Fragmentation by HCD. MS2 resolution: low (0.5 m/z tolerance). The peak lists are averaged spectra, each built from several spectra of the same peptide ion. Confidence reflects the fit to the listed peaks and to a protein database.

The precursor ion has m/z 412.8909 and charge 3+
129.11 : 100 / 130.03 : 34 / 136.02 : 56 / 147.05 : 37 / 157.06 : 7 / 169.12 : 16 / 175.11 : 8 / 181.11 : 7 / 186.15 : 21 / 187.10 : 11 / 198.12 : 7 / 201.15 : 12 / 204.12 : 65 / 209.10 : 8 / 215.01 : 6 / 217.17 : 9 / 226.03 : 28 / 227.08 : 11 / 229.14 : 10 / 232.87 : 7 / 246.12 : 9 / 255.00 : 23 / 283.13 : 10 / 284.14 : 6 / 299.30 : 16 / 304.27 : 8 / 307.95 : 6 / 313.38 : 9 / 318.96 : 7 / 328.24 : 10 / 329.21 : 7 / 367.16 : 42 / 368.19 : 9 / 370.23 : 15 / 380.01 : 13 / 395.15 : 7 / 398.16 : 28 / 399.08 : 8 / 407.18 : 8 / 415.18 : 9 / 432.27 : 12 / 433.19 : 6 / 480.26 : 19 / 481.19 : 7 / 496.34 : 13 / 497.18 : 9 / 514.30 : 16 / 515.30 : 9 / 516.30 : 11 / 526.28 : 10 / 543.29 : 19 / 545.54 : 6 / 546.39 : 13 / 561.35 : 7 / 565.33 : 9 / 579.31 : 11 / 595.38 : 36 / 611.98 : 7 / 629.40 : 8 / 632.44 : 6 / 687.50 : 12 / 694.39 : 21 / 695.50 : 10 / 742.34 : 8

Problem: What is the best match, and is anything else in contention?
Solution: KDGNKVDLYGK
Estimated confidence: almost certain

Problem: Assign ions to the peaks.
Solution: 147.05 -> y1, 204.12 -> y2, 367.16 -> y3, 480.26 -> y4, 595.38 -> y5, 694.39 -> y6, 415.18 -> b4, 543.29 -> b5, 129.11 -> y1-H2O, 186.15 -> y2-H2O, 283.13 -> b3-H2O, 398.16 -> b4-NH3, 370.23 -> b7-H2O++ or y10+++, 407.18 -> parent-H2O+++, 136.02 -> imm(Y), 368.19 -> y3 isotope, 399.08 -> b4-NH3 isotope, 481.19 -> y4 isotope, 695.50 -> y6 isotope

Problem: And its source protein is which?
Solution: Outer membrane porin F (ompF, P02931), residues 28 to 38.

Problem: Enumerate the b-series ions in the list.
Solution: b4 and b5.

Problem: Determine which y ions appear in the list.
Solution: y1, y2, y3, y4, y5 and y6.